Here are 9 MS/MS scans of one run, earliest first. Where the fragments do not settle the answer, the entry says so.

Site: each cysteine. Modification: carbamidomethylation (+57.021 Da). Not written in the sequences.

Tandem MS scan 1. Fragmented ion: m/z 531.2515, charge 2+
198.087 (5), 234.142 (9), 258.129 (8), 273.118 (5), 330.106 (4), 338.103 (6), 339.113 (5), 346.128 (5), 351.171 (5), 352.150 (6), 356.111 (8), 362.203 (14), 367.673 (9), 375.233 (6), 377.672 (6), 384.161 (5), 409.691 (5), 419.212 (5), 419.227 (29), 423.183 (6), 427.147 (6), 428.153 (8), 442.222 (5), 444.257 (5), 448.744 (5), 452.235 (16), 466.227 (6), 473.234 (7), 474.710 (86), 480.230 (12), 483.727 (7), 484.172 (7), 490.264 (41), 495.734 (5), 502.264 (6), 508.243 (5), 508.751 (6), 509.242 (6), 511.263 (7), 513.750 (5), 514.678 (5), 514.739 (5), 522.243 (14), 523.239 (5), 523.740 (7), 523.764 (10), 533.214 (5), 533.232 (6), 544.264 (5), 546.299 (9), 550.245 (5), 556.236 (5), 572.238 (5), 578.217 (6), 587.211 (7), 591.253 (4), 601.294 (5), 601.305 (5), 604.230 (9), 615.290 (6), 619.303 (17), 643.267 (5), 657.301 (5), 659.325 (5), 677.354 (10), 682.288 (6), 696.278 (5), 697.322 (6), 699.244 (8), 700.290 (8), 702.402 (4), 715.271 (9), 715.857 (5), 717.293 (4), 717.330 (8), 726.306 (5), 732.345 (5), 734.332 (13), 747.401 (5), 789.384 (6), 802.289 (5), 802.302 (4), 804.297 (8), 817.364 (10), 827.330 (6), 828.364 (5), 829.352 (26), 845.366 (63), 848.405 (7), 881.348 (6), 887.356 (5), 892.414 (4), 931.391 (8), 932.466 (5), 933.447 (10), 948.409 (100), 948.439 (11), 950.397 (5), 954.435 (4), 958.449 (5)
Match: IMT[Dehydrated]DEAGQSK 0.90
Chemical formula: C43H72N12O17S
Matched peaks: y2 = 234.142 | GQS internal = 273.118 | y3 = 362.203 | y7^2 = 367.673 | y4 = 419.227 | y5-NH3 = 473.234 | y9^2 = 474.710 | y5 = 490.264 | precursor-H2O^2 = 522.243 | b5 = 572.238 | y6-H2O = 601.294 | y6 = 619.303 | b6 = 643.267 | b7-H2O = 682.288 | b7 = 700.290 | y7-NH3 = 717.293 | y7 = 734.332 | y8 = 817.364 | b8 = 828.364 | y9-NH3 = 931.391 | y9 = 948.409

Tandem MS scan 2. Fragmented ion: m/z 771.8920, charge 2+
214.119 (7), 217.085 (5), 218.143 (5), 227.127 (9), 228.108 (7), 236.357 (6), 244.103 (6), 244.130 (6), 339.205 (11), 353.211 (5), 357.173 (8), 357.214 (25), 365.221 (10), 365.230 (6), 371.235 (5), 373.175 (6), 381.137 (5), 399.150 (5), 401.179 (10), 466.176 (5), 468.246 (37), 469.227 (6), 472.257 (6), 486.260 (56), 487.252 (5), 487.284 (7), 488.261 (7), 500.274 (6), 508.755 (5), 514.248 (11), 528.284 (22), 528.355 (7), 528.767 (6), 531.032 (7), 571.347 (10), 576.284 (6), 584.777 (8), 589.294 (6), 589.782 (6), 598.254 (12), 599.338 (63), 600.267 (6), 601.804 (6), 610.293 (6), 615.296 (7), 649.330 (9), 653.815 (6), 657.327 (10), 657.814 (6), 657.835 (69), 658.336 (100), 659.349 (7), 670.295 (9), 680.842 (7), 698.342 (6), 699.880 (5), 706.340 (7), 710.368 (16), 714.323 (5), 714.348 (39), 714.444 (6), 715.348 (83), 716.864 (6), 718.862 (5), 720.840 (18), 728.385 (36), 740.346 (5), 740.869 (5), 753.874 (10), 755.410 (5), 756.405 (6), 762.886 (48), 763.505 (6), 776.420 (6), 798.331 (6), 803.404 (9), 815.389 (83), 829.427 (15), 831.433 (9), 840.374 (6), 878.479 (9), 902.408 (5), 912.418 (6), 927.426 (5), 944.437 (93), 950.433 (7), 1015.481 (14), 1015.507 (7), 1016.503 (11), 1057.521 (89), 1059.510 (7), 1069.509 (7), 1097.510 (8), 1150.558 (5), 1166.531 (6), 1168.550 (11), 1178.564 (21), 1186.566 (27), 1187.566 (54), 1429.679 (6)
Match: none found

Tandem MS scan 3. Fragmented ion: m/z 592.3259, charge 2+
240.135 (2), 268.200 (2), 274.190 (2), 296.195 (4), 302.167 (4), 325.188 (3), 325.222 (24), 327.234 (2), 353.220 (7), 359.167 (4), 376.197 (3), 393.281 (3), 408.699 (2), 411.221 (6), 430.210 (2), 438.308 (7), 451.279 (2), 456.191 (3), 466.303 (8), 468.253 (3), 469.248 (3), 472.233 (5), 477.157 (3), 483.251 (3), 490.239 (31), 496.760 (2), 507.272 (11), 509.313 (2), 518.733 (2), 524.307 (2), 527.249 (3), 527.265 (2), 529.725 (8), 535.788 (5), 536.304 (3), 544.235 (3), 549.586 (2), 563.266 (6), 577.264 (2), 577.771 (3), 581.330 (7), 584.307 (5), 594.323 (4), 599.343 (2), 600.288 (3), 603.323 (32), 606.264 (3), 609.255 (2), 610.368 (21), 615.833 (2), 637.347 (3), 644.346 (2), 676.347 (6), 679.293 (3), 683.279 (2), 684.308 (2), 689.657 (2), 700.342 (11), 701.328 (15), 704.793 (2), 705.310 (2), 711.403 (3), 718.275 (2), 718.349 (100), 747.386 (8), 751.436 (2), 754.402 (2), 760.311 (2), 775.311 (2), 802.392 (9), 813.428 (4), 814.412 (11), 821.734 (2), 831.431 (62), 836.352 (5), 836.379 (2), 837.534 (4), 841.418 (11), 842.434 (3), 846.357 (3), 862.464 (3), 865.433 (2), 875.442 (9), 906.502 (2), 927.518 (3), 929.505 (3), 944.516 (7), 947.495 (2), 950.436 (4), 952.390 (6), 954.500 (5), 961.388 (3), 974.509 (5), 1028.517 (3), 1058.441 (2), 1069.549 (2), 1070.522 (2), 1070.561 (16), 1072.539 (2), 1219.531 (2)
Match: IGS[Dehydrated]LIDINNSR 0.90
Chemical formula: C50H86N16O17
Matched peaks: b3 = 240.135 | S[Dehydrated]LI internal = 296.195 | y5^2 = 302.167 | a4 = 325.222 | b4 = 353.220 | y3-NH3 = 359.167 | y3 = 376.197 | S[Dehydrated]LID internal = 411.221 | a5 = 438.308 | b5 = 466.303 | y4-H2O = 472.233 | y4 = 490.239 | y9^2 = 507.272 | y10-NH3^2 = 527.265 | y10^2 = 535.788 | b6 = 581.330 | y5 = 603.323 | y6-H2O = 700.342 | y6-NH3 = 701.328 | y6 = 718.349 | y7-H2O = 813.428 | y7-NH3 = 814.412 | y7 = 831.431 | y8 = 944.516 | y10 = 1070.561

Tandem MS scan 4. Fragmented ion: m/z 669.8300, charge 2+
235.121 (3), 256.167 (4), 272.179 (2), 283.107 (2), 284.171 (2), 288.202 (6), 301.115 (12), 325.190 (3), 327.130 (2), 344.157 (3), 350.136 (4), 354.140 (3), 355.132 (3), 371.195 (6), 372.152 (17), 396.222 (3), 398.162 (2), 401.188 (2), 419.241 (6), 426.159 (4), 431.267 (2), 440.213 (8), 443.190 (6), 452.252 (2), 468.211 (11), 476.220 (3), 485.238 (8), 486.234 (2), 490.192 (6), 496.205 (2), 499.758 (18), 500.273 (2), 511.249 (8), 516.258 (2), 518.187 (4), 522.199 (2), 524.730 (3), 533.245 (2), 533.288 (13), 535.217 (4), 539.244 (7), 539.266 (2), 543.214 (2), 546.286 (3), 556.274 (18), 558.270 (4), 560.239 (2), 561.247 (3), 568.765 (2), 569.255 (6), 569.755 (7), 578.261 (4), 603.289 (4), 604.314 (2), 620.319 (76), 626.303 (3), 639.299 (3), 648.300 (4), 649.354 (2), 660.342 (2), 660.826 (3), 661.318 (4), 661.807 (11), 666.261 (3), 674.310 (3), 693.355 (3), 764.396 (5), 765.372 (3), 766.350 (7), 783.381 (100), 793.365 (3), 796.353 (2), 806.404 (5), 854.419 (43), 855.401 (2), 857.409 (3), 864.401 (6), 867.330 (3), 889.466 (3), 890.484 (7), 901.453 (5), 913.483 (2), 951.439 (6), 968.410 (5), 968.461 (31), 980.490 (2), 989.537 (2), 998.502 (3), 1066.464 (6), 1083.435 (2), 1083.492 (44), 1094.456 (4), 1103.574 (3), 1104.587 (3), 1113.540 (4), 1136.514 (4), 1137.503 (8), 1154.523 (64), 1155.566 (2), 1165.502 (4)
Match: AIADNAYSNMLR 0.99
Chemical formula: C56H91N17O19S
Matched peaks: b3 = 256.167 | y2 = 288.202 | ADN internal = 301.115 | b4 = 371.195 | ADNA internal = 372.152 | y3 = 419.241 | b5-NH3 = 468.211 | y8-NH3^2 = 476.220 | b5 = 485.238 | y4-NH3 = 516.258 | y9-H2O^2 = 533.245 | y4 = 533.288 | b6-NH3 = 539.244 | b6 = 556.274 | y10-H2O^2 = 568.765 | y10-NH3^2 = 569.255 | y10-NH3^2 13C = 569.755 | y5-NH3 = 603.289 | y5 = 620.319 | precursor-H2O^2 = 660.826 | precursor-NH3^2 = 661.318 | y6-H2O = 765.372 | y6-NH3 = 766.350 | y6 = 783.381 | y7 = 854.419 | y8-NH3 = 951.439 | y8 = 968.461 | y9-NH3 = 1066.464 | y9 = 1083.492 | y10-H2O = 1136.514 | y10-NH3 = 1137.503 | y10 = 1154.523

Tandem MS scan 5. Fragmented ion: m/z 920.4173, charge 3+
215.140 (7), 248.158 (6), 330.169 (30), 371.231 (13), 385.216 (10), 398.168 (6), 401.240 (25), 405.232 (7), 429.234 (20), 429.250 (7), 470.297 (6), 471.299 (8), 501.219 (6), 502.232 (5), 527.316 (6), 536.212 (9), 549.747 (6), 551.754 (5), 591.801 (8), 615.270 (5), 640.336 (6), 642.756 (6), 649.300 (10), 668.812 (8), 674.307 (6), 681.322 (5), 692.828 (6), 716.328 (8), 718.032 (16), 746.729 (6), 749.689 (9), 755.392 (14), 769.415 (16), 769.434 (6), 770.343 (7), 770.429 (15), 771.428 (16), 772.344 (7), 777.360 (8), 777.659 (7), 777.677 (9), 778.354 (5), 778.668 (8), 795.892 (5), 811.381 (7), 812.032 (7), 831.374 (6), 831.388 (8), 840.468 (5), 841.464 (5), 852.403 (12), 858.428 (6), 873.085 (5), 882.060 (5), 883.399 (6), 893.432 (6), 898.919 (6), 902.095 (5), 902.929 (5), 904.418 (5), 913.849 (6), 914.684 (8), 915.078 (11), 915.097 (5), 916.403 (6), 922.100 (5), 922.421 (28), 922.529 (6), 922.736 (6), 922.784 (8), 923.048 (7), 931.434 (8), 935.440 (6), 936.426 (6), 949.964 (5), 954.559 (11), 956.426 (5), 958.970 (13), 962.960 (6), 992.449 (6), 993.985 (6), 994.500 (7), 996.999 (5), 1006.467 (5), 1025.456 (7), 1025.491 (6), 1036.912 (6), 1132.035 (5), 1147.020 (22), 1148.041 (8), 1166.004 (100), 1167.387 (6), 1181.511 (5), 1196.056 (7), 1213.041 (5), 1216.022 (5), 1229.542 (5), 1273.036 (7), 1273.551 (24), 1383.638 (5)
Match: TLNVPNADT[Formyl]DKGEFMYSAQLCDNK 0.30
Matched peaks: b2 = 215.140 | y4 = 536.212 | y9^2 = 549.747 | y10^2 = 615.270 | y5 = 649.300 | y6 = 777.360 | b15^2 = 831.374 | y8 = 935.440 | b9-H2O = 936.426 | b17^2 = 956.426 | y21^2 = 1216.022 | y10 = 1229.542 | y22^2 = 1273.036 | b13 = 1383.638

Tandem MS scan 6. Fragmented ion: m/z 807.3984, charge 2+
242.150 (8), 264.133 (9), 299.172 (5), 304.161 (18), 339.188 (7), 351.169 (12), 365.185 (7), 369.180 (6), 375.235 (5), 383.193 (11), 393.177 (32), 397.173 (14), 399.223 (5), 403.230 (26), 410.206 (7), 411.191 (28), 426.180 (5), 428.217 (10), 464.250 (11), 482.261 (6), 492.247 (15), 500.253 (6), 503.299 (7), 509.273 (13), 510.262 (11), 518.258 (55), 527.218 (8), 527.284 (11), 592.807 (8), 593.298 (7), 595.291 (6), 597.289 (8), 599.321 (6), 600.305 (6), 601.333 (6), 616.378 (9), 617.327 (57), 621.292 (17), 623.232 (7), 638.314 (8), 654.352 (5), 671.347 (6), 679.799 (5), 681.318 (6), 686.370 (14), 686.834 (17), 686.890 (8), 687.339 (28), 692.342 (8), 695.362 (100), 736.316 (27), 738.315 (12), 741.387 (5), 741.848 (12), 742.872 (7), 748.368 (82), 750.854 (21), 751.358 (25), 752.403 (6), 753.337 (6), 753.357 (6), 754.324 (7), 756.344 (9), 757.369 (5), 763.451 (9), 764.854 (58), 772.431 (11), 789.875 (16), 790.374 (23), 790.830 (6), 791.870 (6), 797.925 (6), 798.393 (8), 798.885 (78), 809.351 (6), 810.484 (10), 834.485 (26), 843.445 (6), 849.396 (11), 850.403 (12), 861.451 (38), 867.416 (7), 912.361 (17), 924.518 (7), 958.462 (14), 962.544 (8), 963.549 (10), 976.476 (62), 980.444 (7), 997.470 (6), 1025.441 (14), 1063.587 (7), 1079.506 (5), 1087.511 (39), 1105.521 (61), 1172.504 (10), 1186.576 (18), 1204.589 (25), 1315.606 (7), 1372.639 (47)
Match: LQGE[Dehydrated]VEDLMVDVER 0.60; alternatively LQGEVE[Dehydrated]DLMVDVER 0.25
The fragments leave the site open.
Matched peaks (top candidate): b2 = 242.150 | b3 = 299.172 | y2 = 304.161 | b4-NH3 = 393.177 | GE[Dehydrated]VE internal = 397.173 | y3 = 403.230 | b4 = 410.206 | b5-NH3 = 492.247 | y4-H2O = 500.253 | b5 = 509.273 | y4 = 518.258 | y5-H2O = 599.321 | y5-NH3 = 600.305 | y5 = 617.327 | b6-NH3 = 621.292 | b6 = 638.314 | y12^2 = 686.834 | y12^2 13C = 687.339 | b7-NH3 = 736.316 | y13-H2O^2 = 741.848 | y6 = 748.368 | y13^2 = 750.854 | y13^2 13C = 751.358 | b7 = 753.337 | precursor-H2O^2 = 798.393 | precursor-NH3^2 = 798.885 | y7-H2O = 843.445 | b8-NH3 = 849.396 | b8-NH3 13C = 850.403 | y7 = 861.451 | y8-H2O = 958.462 | y8 = 976.476 | b9-NH3 = 980.444 | b9 = 997.470 | b10-NH3 = 1079.506 | y9-H2O = 1087.511 | y9 = 1105.521 | y10-H2O = 1186.576 | y10 = 1204.589 | y11 = 1315.606 | y12 = 1372.639

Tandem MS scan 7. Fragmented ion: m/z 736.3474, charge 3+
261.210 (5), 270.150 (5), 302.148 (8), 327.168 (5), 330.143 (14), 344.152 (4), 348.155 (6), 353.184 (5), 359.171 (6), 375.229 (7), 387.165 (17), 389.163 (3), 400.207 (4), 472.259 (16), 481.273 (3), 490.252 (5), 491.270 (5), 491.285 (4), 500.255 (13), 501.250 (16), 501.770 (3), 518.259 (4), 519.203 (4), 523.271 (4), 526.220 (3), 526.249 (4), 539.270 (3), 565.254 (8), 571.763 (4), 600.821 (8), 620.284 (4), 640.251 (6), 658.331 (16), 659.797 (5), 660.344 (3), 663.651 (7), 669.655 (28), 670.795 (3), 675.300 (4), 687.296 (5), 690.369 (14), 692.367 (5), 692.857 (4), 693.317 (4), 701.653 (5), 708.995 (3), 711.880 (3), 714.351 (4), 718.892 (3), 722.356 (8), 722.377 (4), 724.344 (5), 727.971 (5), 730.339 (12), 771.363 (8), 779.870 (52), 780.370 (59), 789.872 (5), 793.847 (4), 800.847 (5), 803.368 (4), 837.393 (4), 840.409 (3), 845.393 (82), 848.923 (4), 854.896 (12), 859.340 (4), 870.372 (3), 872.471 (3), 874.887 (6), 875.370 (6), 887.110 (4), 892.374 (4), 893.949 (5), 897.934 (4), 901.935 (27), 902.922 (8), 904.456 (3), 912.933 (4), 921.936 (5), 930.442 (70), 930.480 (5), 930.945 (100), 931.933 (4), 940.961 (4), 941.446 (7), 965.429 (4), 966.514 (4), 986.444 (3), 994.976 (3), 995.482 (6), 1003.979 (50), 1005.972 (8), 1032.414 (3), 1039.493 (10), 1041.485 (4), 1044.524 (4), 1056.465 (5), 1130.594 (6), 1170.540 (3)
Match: EAFGLMDQDRDGS[Dehydrated]ISLDDLK 0.50; alternatively EAFGLMDQDRD[Dehydrated]GSISLDDLK 0.30; alternatively EAFGLMDQD[Dehydrated]RDGSISLDDLK 0.05
The fragments leave the site open.
Matched peaks (top candidate): GS[Dehydrated]IS internal = 327.168 | b3-H2O = 330.143 | b3 = 348.155 | y3 = 375.229 | b4-H2O = 387.165 | y4 = 490.252 | b5-H2O = 500.255 | b5 = 518.259 | y11^2 = 600.821 | y12^2 = 658.331 | y18^3 = 669.655 | y6 = 690.369 | y13^2 = 722.356 | precursor-H2O^3 = 730.339 | y14-NH3^2 = 771.363 | y14^2 = 779.870 | y14^2 13C = 780.370 | b15-H2O^2 = 793.847 | y15^2 = 845.393 | y8 = 872.471 | b8-NH3 = 875.370 | b8 = 892.374 | y16^2 = 901.935 | y17-NH3^2 = 921.936 | y17^2 = 930.442 | y17^2 13C = 930.945 | b18-H2O^2 = 965.429 | y18-H2O^2 = 994.976 | y18-H2O^2 13C = 995.482 | y18^2 = 1003.979 | y19^2 = 1039.493 | y10 = 1044.524

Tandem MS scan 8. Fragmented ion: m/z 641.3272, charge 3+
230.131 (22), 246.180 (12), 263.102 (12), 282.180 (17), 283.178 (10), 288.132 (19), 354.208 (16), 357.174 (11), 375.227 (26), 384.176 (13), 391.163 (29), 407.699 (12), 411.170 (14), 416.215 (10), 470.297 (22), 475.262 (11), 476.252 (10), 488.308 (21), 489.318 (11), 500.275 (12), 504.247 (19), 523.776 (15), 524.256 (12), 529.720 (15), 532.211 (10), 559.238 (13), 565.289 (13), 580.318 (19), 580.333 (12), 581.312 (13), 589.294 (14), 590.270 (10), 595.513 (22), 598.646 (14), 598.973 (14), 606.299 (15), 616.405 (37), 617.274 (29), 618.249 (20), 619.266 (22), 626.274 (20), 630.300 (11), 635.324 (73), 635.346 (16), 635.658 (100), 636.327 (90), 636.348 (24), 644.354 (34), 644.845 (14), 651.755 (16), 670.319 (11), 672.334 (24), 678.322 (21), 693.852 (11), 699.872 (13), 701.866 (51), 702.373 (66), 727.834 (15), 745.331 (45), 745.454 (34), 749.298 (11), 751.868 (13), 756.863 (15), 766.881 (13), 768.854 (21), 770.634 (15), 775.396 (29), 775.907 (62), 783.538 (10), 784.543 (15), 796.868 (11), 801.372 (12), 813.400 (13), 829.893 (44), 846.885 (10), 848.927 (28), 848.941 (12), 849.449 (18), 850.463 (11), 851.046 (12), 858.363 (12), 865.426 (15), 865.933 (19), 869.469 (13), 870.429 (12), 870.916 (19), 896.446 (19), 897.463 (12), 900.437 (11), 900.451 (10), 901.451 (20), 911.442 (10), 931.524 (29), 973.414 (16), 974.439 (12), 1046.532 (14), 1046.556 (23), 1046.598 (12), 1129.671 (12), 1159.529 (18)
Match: QPFFDQIDWEKLE[Methyl]AK[Methyl] 0.65
Matched peaks: y3 = 375.227 | FDQ internal = 391.163 | y4-H2O = 470.297 | y4 = 488.308 | FDQI internal = 504.247 | y8^2 = 523.776 | y9^2 = 580.318 | y14^3 = 598.646 | y5 = 616.405 | b5-H2O = 617.274 | b5-NH3 = 618.249 | precursor-H2O^3 = 635.324 | y10-H2O^2 = 635.346 | precursor-NH3^3 = 635.658 | y10^2 = 644.354 | y11^2 = 701.866 | y11^2 13C = 702.373 | b6-H2O = 745.331 | y6 = 745.454 | y12-NH3^2 = 766.881 | y12^2 = 775.396 | y13^2 = 848.927 | y14^2 = 897.463 | y7 = 931.524 | b8-NH3 = 974.439 | y8 = 1046.556 | b9-H2O = 1159.529

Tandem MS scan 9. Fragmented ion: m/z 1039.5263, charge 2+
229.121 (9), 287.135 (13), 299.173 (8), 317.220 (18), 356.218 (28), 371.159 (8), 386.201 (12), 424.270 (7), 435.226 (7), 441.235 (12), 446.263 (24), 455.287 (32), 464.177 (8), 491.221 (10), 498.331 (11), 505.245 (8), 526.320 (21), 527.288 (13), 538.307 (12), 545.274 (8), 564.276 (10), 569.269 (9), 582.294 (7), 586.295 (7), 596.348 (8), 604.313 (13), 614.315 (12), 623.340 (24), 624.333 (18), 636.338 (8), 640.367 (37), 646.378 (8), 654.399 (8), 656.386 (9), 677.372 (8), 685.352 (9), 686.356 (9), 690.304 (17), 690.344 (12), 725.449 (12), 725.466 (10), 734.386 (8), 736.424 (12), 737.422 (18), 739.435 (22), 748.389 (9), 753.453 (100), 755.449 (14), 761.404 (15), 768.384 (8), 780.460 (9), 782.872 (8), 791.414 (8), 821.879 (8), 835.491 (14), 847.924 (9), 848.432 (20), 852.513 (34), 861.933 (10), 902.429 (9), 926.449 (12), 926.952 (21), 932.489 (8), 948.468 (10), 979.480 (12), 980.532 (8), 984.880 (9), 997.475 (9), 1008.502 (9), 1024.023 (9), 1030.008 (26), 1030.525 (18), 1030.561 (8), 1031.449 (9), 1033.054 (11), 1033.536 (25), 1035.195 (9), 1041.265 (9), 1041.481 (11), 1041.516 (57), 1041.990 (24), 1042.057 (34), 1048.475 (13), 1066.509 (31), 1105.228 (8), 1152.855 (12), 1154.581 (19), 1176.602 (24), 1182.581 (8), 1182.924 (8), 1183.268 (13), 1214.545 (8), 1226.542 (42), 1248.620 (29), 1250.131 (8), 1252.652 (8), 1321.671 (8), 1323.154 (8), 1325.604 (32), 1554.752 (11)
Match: LVE[Methyl]VANIVCSMSDSIEGIK 0.85
Chemical formula: C88H152N22O31S2
Matched peaks: ANI internal = 299.173 | y3 = 317.220 | b3 = 356.218 | y4 = 446.263 | b4 = 455.287 | a5 = 498.331 | b5 = 526.320 | b6-NH3 = 623.340 | b6 = 640.367 | y6 = 646.378 | b7-NH3 = 736.424 | b7 = 753.453 | y7 = 761.404 | b8-NH3 = 835.491 | y8 = 848.432 | b8 = 852.513 | y16^2 = 861.933 | y9 = 979.480 | precursor-H2O^2 = 1030.525 | y10 = 1066.509 | y11 = 1226.542 | y12 = 1325.604

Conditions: The sample originates from Adineta vaga. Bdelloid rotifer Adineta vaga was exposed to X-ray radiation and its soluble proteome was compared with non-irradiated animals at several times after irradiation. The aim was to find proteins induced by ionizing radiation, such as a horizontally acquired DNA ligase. Sample details: material: whole animal soluble protein extract. For digestion, trypsin was used. Instrument | timsTOF Pro.